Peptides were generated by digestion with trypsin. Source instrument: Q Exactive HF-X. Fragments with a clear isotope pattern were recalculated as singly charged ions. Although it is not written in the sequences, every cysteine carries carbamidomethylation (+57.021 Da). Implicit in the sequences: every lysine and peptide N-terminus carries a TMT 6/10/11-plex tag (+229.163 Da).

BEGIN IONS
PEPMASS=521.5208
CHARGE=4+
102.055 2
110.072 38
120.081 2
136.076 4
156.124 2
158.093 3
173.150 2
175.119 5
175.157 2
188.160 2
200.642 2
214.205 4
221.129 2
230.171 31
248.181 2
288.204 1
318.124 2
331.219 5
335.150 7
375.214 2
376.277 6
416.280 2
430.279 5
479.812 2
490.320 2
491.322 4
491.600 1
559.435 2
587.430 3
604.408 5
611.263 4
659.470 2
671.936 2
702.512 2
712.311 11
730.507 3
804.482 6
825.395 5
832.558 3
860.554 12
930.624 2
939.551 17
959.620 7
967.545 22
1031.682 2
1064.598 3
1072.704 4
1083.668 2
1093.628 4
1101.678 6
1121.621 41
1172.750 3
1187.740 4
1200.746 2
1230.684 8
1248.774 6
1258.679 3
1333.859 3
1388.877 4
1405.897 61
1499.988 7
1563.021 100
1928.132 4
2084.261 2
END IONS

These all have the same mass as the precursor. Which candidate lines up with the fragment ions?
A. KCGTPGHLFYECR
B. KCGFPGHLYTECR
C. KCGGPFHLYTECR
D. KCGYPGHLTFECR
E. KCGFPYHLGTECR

Answer: D
Match counts for b and y ions: 4 for A, 4 for B, 4 for C, 11 for D and 4 for E.

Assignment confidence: 99%
Fragment annotation: 1121.621 = b6, 110.072 = Imm-H, 230.171 = whole tag, 967.545 = b4, 939.551 = a4, 712.311 = y5, 1230.684 = a7, 335.150 = y2, 804.482 = b3, 825.395 = y6, 175.119 = y1, 136.076 = Imm-Y, 1093.628 = a6, 611.263 = y4, 1258.679 = b7, 587.430 = b1, 1064.598 = b5, 158.093 = y1-NH3, 318.124 = y2-NH3, 120.081 = Imm-F, 559.435 = a1, 102.055 = Imm-E